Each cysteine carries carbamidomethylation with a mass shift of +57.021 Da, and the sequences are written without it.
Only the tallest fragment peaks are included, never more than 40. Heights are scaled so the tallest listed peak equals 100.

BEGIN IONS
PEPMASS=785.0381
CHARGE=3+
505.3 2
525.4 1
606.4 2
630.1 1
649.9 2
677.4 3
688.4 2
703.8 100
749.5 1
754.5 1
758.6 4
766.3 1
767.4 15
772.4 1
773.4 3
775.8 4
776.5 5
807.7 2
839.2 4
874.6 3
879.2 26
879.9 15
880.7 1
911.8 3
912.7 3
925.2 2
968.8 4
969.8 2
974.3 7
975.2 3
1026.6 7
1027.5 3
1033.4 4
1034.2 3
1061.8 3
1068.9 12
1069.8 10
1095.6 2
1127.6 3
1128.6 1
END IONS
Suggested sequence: AMAPAGGEEAPLPAGWAVATDASGR
How sure: 0.90
Mods: none | Elemental formula: C101H157N29O34S | Monoisotopic mass: 2352.1168 Da | Precursor mass error: -10.3 ppm | Matched intensity: 9% | Source protein: Uncharacterized protein (CHLRE_12g486050v5, A0A2K3D2E9) | Residues: 113-137 | Precursor neutral mass: 2352.092 Da | Stretches of unproven order: A1-L12, P13-A17, D21-S23, G24-R25
Peaks accounted for: 606.4 is y6, 677.4 is y7, 776.5 is y8, 839.2 is b18^2, 874.6 is b19^2, 925.2 is b20^2, 1061.8 is b23^2, 1095.6 is b12

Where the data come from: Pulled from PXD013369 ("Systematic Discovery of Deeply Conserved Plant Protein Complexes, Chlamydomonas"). In terms of species, the sample is from Chlamydomonas reinhardtii. The sample: run type: fraction series; strain: UTEX 2337 (cell wall-less); material: whole cells; extract: nuclear extract (CelLytic PN kit); method: size exclusion fractionation (BioSep-SEC-s4000), Orbitrap Fusion; fraction: 34. Digested with trypsin. The fragment scans are low resolution (about ±0.5 m/z).